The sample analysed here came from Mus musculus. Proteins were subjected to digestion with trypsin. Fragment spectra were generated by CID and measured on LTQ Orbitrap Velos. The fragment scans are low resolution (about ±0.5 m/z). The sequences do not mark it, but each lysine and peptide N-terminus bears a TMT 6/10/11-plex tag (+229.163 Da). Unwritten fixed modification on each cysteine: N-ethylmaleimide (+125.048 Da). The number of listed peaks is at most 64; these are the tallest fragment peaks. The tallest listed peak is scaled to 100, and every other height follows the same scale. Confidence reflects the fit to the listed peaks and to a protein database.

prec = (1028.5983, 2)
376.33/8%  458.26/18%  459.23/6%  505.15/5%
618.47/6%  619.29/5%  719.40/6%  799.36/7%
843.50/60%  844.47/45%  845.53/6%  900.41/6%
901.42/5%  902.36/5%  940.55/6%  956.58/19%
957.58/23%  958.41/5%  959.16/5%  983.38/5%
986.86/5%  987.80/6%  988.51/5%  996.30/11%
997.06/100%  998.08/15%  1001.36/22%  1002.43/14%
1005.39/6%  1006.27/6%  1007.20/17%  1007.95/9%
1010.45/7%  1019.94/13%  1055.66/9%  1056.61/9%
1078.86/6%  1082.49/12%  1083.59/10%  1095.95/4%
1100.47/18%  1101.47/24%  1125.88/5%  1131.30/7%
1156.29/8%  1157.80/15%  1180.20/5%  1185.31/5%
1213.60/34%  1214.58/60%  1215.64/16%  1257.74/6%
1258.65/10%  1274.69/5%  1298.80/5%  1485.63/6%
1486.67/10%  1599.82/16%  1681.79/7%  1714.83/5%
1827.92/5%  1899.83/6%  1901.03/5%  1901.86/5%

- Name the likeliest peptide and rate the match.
    LDLCTTVLPQIEK: 0.99

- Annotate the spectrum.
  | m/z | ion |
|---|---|
| 376.33 | y1 |
| 458.26 | b2 |
| 459.23 | b2 13C |
| 618.47 | y3 |
| 799.36 | b4 |
| 843.50 | y5 |
| 900.41 | b5 |
| 956.58 | y6 |
| 983.38 | b6-H2O |
| 1001.36 | b6 |
| 1002.43 | b6 13C |
| 1055.66 | y7 |
| 1082.49 | b7-H2O |
| 1100.47 | b7 |
| 1213.60 | b8 |
| 1257.74 | y9 |